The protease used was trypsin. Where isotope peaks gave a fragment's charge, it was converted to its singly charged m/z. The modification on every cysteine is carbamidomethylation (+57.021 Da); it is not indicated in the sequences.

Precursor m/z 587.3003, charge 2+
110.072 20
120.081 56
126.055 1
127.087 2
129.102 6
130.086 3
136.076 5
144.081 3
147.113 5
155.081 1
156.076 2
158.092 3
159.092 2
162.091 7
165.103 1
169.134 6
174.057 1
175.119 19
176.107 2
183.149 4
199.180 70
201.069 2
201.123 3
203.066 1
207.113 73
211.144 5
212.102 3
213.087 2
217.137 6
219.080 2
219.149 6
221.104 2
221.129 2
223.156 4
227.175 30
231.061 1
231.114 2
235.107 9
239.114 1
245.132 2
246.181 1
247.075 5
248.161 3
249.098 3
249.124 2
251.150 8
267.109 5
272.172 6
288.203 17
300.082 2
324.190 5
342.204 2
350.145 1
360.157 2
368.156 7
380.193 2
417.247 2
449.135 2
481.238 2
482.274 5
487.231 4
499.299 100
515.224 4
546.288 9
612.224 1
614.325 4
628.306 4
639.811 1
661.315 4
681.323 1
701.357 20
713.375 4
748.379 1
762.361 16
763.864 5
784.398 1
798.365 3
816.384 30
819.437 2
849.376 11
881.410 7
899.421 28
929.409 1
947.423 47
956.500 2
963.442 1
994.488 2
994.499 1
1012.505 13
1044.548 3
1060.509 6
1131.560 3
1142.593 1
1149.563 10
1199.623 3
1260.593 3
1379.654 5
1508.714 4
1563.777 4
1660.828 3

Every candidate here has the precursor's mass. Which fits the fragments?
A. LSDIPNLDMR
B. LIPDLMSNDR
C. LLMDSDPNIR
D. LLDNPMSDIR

C, that is, LLMDSDPNIR.

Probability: 99%
Peak assignments: [(158.092, "y1-17"), (175.119, "y1"), (199.180, "a2"), (203.066, "int DS"), (212.102, "int PN"), (213.087, "int DP"), (217.137, "int LM-28"), (219.080, "int MD-28"), (227.175, "b2"), (245.132, "int LM"), (247.075, "int MD"), (288.203, "y2"), (360.157, "int LMD"), (449.135, "int MDSD"), (482.274, "y4-17"), (499.299, "y4"), (614.325, "y5"), (701.357, "y6"), (816.384, "y7"), (929.409, "y8-18"), (947.423, "y8"), (1060.509, "y9")]